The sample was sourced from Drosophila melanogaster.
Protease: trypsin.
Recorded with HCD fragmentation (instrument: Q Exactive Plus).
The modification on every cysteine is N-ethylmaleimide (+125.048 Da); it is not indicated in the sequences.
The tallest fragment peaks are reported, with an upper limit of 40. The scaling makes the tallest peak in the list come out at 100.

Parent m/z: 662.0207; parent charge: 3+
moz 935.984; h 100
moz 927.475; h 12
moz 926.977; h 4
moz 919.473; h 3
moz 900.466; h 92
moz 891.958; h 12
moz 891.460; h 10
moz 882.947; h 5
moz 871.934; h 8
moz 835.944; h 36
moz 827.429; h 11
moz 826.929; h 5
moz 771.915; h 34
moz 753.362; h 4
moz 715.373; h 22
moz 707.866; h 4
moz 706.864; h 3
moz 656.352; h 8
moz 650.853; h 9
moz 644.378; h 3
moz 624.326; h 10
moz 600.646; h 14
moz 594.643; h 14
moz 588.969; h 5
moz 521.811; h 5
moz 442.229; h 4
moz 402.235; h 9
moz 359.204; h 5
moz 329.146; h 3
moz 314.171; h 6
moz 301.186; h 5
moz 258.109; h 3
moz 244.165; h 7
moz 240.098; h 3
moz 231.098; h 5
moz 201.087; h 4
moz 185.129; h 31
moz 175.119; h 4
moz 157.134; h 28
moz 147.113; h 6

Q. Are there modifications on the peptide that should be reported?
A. None to report.

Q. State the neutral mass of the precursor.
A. Neutral mass = 3 × (m/z − 1.00728) = 1983.040 Da.

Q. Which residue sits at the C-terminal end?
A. Lysine (K).

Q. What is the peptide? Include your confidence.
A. IAEQLEEEQRLRENVK
How sure: high, 99%
Other contenders: n/a

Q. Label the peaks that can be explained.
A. 147.113 is y1 | 157.134 is a2 | 185.129 is b2 | 201.087 is internal AE | 240.098 is internal EQ-H2O | 258.109 is internal EQ | 314.171 is b3 | 329.146 is internal AEQ | 442.229 is b4 | 521.811 is y8²⁺ | 600.646 is y14³⁺ | 624.326 is y15³⁺ | 650.853 is y10²⁺ | 706.864 is y11-NH3²⁺ | 715.373 is y11²⁺ | 771.915 is y12²⁺ | 827.429 is y13-NH3²⁺ | 835.944 is y13²⁺ | 891.460 is y14-H2O²⁺ | 891.958 is y14-NH3²⁺ | 900.466 is y14²⁺ | 919.473 is b15²⁺ | 926.977 is y15-H2O²⁺ | 927.475 is y15-NH3²⁺ | 935.984 is y15²⁺